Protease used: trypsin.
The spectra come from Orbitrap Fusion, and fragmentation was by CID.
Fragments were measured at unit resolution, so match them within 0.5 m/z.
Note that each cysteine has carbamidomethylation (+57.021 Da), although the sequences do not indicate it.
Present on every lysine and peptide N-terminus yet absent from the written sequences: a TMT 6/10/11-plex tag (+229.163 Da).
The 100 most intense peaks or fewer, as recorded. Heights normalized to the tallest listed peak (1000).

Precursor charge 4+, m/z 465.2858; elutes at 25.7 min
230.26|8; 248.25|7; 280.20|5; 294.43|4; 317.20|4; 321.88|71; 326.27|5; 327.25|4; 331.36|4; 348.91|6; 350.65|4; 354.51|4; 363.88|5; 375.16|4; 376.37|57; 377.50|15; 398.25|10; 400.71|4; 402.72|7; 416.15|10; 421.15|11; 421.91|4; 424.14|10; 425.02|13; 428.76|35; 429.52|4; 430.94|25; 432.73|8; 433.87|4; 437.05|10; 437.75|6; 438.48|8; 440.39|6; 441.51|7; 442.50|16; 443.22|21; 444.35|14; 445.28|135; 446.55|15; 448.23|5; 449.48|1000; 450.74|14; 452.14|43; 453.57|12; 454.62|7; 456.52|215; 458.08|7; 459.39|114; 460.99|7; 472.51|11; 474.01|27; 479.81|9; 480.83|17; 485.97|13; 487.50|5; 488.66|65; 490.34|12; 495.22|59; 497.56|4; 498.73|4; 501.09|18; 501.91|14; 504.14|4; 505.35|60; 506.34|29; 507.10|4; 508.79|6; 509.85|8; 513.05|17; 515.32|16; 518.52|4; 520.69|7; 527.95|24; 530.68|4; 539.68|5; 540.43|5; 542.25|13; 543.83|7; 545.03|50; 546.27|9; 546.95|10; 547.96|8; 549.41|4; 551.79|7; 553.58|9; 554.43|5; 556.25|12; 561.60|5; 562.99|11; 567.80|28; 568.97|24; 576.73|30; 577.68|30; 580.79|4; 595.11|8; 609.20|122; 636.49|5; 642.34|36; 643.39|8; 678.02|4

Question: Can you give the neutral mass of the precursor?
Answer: 1857.114 Da, obtained as 4 × (m/z − 1.00728).

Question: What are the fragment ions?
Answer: 321.88 (y(3)++), 376.37 (y(1)), 377.50 (y(1) M+1), 505.35 (y(2)), 545.03 (b(5)++), 609.20 (b(6)++), 642.34 (y(3)), 643.39 (y(3) M+1)

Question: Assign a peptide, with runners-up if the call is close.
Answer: KLM(+15.99)QLQHEK (0.98)

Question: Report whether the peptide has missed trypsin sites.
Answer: 1 (after K1).

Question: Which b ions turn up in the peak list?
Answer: b5 and b6.